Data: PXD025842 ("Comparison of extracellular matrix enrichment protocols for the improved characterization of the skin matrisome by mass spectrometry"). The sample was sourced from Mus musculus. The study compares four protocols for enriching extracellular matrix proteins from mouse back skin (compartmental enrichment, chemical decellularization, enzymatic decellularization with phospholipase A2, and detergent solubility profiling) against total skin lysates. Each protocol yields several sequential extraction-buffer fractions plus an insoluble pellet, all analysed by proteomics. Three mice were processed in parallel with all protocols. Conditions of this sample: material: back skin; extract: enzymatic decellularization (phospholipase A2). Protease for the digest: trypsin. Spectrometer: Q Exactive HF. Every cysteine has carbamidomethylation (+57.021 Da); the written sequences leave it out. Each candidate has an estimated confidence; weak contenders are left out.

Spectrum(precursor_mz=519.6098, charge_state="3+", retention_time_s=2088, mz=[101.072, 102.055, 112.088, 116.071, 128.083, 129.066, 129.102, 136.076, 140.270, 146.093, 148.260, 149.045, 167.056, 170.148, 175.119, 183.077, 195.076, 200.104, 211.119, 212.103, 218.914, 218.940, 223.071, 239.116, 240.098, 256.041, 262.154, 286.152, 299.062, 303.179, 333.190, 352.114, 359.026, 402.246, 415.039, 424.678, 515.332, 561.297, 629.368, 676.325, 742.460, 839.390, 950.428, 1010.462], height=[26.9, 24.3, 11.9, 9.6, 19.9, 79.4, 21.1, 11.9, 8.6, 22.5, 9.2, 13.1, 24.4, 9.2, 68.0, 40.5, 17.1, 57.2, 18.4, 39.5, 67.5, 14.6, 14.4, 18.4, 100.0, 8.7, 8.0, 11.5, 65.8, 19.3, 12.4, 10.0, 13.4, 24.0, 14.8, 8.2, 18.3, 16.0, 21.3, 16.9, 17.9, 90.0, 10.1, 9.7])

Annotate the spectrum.
175.119: y1 +R
303.179: y2 +Q
402.246: y3 +V
515.332: y4 +L
629.368: y5 +N
742.460: y6 +L
286.152: y2-NH3
239.116: b2-H2O
240.098: b2-NH3
101.072: a1
102.055: immonium E
112.088: immonium R-NH3

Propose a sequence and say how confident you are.
QQEGESRLNLVQR
Confidence: 99%
Probable co-eluting peptide: AQYDDIASR/2 at m/z 519.75, with b2 200.104, y2 262.154, y3 333.190, y5 561.297, y6 676.325, y7 839.390